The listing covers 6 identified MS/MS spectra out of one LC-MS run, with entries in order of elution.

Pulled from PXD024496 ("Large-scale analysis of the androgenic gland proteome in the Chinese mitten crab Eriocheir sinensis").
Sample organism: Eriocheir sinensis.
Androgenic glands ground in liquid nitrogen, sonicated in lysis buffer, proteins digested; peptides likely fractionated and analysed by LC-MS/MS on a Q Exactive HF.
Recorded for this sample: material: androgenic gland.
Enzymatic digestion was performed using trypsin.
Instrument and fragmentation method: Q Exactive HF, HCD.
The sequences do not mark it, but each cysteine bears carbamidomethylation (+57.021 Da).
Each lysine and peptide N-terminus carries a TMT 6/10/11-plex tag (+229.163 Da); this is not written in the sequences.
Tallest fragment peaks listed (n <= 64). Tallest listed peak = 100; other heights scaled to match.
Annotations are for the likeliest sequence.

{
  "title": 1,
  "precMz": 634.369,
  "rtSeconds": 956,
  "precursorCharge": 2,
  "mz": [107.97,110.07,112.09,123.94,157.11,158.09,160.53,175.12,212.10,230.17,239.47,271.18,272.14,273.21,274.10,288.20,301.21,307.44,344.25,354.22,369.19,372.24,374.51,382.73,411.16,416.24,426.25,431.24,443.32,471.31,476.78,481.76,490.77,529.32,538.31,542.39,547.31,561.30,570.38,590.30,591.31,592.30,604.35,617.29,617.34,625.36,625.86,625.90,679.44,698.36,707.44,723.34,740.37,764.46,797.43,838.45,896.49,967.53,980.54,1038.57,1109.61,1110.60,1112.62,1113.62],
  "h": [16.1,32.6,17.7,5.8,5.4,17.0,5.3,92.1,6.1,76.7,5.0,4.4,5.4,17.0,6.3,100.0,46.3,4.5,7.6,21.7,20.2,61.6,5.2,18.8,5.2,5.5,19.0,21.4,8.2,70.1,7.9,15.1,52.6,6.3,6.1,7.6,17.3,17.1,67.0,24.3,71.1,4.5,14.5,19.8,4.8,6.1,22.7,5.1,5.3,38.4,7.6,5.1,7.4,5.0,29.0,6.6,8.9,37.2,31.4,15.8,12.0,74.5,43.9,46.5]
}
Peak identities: y1 +R at 175.12 | y2 +L at 288.20 | y5 +GSE at 561.30 | y6 +H at 698.36 | y7 +V at 797.43 | y8 +V at 896.49 | y9 +A at 967.53 | b1 +A at 301.21 | b2 +A at 372.24 | b3 +V at 471.31 | b4 +V at 570.38 | b5 +H at 707.44 | b5^2 at 354.22 | b6 +G at 764.46 | b6^2 at 382.73 | b7^2 +S at 426.25 | b8 +E at 980.54 | b8^2 at 490.77 | b9^2 +L at 547.31 | y1-H2O at 157.11 | y1-NH3 at 158.09 | y2-NH3 at 271.18 | b8-H2O^2 at 481.76 | b9-H2O^2 at 538.31 | a1 at 273.21 | a2 at 344.25 | a3 at 443.32 | a4 at 542.39 | a5 at 679.44 | p-H2O^2 at 625.36 | p-NH3^2 at 625.86 | int(GSE) at 274.10 | int(HGSE) at 411.16 | imm. H at 110.07 | imm. R-NH3 at 112.09 | whole tag at 230.17
Sequences that fit:
#1 AAVVHGSELR (confident)
Elemental formula: C52[13C]4H95N16[15N]O16
Cleavages seen: 9 of 9
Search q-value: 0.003

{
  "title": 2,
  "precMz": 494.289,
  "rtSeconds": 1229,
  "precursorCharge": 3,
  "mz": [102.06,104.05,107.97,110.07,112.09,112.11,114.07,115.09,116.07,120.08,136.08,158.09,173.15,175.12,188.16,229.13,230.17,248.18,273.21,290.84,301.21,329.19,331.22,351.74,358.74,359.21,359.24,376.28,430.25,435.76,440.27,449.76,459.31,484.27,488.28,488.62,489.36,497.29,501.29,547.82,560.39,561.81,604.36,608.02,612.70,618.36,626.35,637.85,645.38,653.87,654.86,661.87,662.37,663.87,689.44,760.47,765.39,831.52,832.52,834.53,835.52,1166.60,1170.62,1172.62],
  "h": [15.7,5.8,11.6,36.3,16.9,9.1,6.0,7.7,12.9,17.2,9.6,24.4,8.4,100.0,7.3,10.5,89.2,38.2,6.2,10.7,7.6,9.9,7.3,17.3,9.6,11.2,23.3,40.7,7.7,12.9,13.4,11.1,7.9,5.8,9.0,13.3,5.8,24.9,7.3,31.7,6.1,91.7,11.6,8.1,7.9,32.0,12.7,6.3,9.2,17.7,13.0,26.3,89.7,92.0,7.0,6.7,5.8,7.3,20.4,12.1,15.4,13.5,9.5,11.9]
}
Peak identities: y1 +R at 175.12 | y3 +LA at 359.24 | y4 +E at 488.28 | y6 +YN at 765.39 | b1 +E at 359.21 | b2^2 +K at 358.74 | b3^2 +Y at 440.27 | b4^2 +N at 497.29 | b5^2 +E at 561.81 | b6^2 +L at 618.36 | b7^2 +A at 653.87 | y1-NH3 at 158.09 | y2-NH3 at 229.13 | a1 at 331.22 | p-NH3^3 at 488.62 | imm. E at 102.06 | imm. R-NH3 at 112.09 | imm. Y at 136.08 | whole tag at 230.17
Sequences that fit:
#1 EKYNELAR (confident)
Elemental formula: C60[13C]8H111N15[15N]2O19
Cleavages seen: 7 of 7
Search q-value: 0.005

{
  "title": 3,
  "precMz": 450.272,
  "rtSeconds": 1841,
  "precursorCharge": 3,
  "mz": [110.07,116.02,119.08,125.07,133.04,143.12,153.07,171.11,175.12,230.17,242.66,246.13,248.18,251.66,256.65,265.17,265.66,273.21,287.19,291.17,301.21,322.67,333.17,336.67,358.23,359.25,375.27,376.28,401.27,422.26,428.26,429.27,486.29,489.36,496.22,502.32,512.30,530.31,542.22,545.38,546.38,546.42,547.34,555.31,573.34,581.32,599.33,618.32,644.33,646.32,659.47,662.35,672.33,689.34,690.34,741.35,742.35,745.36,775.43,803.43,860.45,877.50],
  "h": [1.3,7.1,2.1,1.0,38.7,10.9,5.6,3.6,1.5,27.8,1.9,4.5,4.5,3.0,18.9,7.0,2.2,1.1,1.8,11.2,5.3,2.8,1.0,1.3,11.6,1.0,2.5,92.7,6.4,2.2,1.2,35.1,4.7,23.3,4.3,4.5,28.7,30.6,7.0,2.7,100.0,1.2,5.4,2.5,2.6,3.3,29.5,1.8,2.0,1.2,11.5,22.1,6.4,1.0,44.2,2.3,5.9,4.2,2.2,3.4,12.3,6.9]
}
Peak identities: y1 +K at 376.28 | y2 +I at 489.36 | y3 +G at 546.38 | y4 +I at 659.47 | b1 +A at 301.21 | b2 +G at 358.23 | b3 +A at 429.27 | b4 +T at 530.31 | b5 +C at 690.34 | b6 +I at 803.43 | b7 +G at 860.45 | y1-NH3 at 359.25 | b4-H2O at 512.30 | b5-H2O at 672.33 | a1 at 273.21 | a3 at 401.27 | a4 at 502.32 | a5 at 662.35 | a6 at 775.43 | int(IG-CO) at 143.12 | int(IG) at 171.11 | imm. C(cam) at 133.04 | whole tag at 230.17
Sequences that fit:
#1 AGATCIGIK (confident)
Elemental formula: C53[13C]8H107N13[15N]2O16S
Cleavages seen: 8 of 8
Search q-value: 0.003

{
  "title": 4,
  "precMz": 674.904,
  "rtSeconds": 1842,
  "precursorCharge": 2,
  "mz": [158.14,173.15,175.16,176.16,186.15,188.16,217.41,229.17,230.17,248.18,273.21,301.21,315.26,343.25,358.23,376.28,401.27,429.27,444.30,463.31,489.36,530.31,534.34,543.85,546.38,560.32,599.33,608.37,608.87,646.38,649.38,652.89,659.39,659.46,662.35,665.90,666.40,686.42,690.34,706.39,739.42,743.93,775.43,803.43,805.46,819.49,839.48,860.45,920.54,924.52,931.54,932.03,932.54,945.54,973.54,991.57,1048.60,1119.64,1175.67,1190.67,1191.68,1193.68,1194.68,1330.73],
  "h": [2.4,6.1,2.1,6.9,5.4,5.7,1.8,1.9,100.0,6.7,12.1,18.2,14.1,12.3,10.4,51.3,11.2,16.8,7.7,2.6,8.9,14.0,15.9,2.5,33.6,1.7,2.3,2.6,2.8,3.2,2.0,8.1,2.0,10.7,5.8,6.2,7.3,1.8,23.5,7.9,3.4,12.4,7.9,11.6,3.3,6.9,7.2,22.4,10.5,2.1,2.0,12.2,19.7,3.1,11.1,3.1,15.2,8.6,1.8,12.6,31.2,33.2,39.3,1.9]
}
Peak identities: y1 +K at 376.28 | y2 +I at 489.36 | y3 +G at 546.38 | y4 +I at 659.46 | y5 +C at 819.49 | y6 +T at 920.54 | y8 +GA at 1048.60 | b1 +A at 301.21 | b2 +G at 358.23 | b3 +A at 429.27 | b4 +T at 530.31 | b5 +C at 690.34 | b6 +I at 803.43 | b7 +G at 860.45 | b8 +I at 973.54 | a1 at 273.21 | a3 at 401.27 | a5 at 662.35 | a6 at 775.43 | a8 at 945.54 | p-H2O^2 at 665.90 | p-NH3^2 at 666.40 | whole tag at 230.17
Sequences that fit:
#1 AGATCIGIK (confident)
Elemental formula: C53[13C]8H107N13[15N]2O16S
Cleavages seen: 8 of 8
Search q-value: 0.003

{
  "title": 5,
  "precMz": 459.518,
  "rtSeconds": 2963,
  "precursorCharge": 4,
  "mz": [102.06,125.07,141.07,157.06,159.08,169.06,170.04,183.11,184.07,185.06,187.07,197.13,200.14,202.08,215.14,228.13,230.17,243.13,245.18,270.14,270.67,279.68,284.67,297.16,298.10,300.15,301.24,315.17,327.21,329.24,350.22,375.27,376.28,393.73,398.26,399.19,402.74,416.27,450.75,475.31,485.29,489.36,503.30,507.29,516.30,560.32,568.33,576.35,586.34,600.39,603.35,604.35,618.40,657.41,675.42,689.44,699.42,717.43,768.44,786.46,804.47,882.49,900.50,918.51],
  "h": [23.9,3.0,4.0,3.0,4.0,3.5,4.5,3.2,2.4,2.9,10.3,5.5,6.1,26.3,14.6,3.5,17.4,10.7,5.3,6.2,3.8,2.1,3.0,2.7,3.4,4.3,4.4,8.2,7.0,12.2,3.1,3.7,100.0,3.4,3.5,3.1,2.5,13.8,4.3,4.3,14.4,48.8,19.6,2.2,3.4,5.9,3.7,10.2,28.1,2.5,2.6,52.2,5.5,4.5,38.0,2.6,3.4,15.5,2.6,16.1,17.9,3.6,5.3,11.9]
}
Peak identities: y1 +K at 376.28 | y2 +L at 489.36 | y2^2 at 245.18 | y3 +E at 618.40 | y4 +G at 675.42 | y5^2 +E at 402.74 | y7^2 +NL at 516.30 | b1 +V at 329.24 | b2 +S at 416.27 | b3 +S at 503.30 | b4 +T at 604.35 | b5 +L at 717.43 | b6 +S at 804.47 | b7 +N at 918.51 | y3-H2O at 600.39 | y4-H2O at 657.41 | y5-H2O^2 at 393.73 | y7-H2O^2 at 507.29 | b2-H2O at 398.26 | b3-H2O at 485.29 | b4-H2O at 586.34 | b5-H2O at 699.42 | b6-H2O at 786.46 | b7-H2O at 900.50 | a1 at 301.24 | a3 at 475.31 | a4 at 576.35 | a5 at 689.44 | int(EG-CO) at 159.08 | int(EG-H2O) at 169.06 | int(SN-H2O) at 184.07 | int(EG) at 187.07 | int(TL-H2O) at 197.13 | int(NL-CO) at 200.14 | int(SN) at 202.08 | int(TL) at 215.14 | int(NL) at 228.13 | int(LE) at 243.13 | int(LSN-H2O) at 297.16 | int(LEG) at 300.15 | int(LSN) at 315.17 | imm. E at 102.06 | whole tag at 230.17
Sequences that fit:
#1 VSSTLSNLEGELK (confident)
Elemental formula: C74[13C]8H141N17[15N]2O27
Cleavages seen: 12 of 12
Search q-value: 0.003

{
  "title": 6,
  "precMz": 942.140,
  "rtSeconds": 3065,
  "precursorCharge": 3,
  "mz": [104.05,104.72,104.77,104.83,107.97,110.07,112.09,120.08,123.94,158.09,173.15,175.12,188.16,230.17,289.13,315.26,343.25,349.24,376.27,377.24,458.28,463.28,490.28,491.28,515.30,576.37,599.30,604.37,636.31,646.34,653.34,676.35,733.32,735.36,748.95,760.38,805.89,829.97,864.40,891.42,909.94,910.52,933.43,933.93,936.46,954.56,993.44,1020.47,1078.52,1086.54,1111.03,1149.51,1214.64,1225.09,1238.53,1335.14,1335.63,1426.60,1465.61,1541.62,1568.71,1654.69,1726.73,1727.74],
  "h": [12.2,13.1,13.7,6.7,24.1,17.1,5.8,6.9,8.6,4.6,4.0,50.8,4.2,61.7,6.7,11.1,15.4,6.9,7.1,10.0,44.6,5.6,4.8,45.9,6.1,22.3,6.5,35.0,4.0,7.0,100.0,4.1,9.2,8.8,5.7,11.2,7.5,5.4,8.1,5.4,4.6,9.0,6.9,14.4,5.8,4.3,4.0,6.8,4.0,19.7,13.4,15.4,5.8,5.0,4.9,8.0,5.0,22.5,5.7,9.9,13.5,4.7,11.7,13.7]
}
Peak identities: y1 +R at 175.12 | y5 at 653.34 | y10^2 at 599.30 | y13^2 +HFE at 805.89 | y19^2 at 1111.03 | b1 +F at 377.24 | b2 +N at 491.28 | b3 +L at 604.37 | b7 at 954.56 | b9 +ME at 1214.64 | b10^2 +H at 676.35 | b17^2 at 1086.54 | y1-NH3 at 158.09 | y5-NH3 at 636.31 | a1 at 349.24 | a2 at 463.28 | a3 at 576.37 | p-NH3^3 at 936.46 | imm. M at 104.05 | imm. H at 110.07 | imm. R-NH3 at 112.09 | imm. F at 120.08 | whole tag at 230.17
Sequences that fit:
#1 FNLPPGVMEHFETATRDPSFFR (fairly confident)
Elemental formula: C127[13C]4H191N32[15N]O35S
Cleavages seen: 9 of 21
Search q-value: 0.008